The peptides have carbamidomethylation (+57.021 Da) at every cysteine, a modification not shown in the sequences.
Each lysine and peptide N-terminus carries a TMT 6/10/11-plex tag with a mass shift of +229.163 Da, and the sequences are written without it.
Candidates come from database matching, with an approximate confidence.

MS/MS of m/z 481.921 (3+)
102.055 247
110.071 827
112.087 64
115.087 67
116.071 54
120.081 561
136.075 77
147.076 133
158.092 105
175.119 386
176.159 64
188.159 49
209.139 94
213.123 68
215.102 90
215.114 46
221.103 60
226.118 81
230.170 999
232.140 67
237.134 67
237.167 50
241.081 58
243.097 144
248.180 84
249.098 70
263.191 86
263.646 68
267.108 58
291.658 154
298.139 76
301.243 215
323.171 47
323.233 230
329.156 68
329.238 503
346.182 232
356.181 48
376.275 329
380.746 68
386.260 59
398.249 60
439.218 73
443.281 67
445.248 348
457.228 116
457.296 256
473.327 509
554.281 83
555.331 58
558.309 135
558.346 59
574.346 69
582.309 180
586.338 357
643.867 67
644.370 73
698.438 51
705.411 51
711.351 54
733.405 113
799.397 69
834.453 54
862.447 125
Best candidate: VQEFEHVNGR - 0.99
Mods: only the fixed ones
Intensity explained: 65%
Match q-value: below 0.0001
Order not shown by the fragments: none
Peak annotations:
102.06 → imm(E)
110.07 → imm(H)
112.09 → imm(R-NH3)
120.08 → imm(F)
158.09 → y1-NH3+
175.12 → y1+
209.14 → internal HV-CO
215.11 → y2-NH3+
230.17 → tag ion
232.14 → y2+
237.13 → internal HV
249.10 → internal EH-H2O
267.11 → internal EH
291.66 → y5++
301.24 → a1+
329.16 → y3-NH3+
329.24 → b1+
346.18 → y3+
356.18 → y6++
445.25 → y4+
457.30 → b2+
558.35 → a3+
582.31 → y5+
586.34 → b3+
705.41 → a4+
711.35 → y6+
733.41 → b4+
834.45 → a5+
862.45 → b5+

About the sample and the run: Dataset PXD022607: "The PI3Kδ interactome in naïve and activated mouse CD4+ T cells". Sampled organism(s): Mus musculus. Recorded for this sample: material: CD4+ T cell blasts; extract: streptavidin affinity purification; mixed: p110δ-AviTag vs control pull-down, unstimulated vs TCR-stimulated. Proteins were cut into peptides with trypsin. Data were collected with HCD fragmentation on Q Exactive Plus.